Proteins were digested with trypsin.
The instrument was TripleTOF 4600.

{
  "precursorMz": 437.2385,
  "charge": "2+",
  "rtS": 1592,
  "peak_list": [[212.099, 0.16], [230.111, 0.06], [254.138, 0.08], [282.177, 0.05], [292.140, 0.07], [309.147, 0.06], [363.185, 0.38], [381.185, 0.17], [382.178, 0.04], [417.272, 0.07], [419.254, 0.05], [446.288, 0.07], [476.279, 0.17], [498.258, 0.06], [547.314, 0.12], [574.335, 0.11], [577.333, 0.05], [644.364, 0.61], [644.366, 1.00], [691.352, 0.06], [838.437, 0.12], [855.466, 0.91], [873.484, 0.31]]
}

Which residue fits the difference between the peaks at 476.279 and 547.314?
It works out to 71.035, which fits alanine (A) (residue mass 71.037).

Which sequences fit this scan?
1. QTPAITDK (very strong, 99%)

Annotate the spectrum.
y(3)+ 363.185, y(4)+ 476.279, y(5)+ 547.314, y(6)+ 644.364, b(2)+ 230.111, internal-PAITD 498.258

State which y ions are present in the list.
y3, y4, y5 and y6.

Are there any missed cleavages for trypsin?
No missed cleavages.

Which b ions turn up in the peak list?
b2.

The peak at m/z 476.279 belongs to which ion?
m/z 476.279 is assigned as y(4)+, that is, the last 4 residues (ITDK), charge 1+.